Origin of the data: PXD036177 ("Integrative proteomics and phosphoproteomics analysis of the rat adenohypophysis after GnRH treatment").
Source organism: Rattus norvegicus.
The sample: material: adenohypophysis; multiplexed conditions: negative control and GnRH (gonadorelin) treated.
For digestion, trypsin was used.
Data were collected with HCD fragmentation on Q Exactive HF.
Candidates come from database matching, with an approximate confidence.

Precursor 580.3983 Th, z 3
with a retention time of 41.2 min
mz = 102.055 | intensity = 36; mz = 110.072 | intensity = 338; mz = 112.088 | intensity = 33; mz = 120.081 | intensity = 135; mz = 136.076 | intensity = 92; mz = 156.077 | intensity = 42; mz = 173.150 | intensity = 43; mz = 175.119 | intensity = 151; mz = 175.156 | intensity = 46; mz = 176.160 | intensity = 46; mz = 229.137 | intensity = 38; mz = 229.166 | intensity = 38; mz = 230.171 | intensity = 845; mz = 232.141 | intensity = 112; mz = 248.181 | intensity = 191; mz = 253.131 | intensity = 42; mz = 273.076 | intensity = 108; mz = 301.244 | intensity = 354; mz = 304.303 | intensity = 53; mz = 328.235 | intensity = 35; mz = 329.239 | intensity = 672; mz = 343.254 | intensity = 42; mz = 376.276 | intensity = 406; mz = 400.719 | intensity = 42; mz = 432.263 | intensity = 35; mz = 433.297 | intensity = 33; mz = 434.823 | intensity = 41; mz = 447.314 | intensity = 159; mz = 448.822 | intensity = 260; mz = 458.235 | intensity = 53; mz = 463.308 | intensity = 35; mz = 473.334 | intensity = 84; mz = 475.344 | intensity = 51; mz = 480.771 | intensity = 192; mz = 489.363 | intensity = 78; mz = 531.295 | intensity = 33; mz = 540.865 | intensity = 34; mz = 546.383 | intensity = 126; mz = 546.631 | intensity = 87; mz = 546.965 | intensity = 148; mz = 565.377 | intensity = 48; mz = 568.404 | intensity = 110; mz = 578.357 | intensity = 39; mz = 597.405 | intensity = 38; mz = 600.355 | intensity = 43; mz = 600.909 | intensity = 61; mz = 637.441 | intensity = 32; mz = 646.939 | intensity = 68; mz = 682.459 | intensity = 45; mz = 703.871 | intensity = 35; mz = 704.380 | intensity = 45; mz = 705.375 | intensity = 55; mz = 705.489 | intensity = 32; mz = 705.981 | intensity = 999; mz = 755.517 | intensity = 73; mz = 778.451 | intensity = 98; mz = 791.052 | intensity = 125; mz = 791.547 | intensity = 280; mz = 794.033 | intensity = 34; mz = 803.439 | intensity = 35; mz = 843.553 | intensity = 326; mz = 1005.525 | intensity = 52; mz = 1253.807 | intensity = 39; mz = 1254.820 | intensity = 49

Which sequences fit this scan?
1. [+229.1629]-VPLK[+229.1629]PSLVAK[+229.1629]: 0.99

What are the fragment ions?
intact tag = 230.171 | a1 = 301.244 | b1 = 329.239 | y1 = 376.276 | y2 = 447.314 | b4²⁺ = 448.822 | b6²⁺ = 540.865 | y3 = 546.383 | internal PLK[+229.1629] = 568.404 | b7²⁺ = 597.405 | y7²⁺ = 600.909 | b8²⁺ = 646.939 | b9²⁺ = 682.459 | y9²⁺ = 705.981 | y6 = 843.553

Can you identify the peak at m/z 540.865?
m/z 540.865: b6²⁺, the first 6 residues (VPLKPS), charge 2+.

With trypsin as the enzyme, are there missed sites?
Zero missed sites.

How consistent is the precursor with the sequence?
The expected m/z is 580.3969, making the error +2.4 ppm.

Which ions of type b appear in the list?
b1, b4, b6, b7, b8 and b9.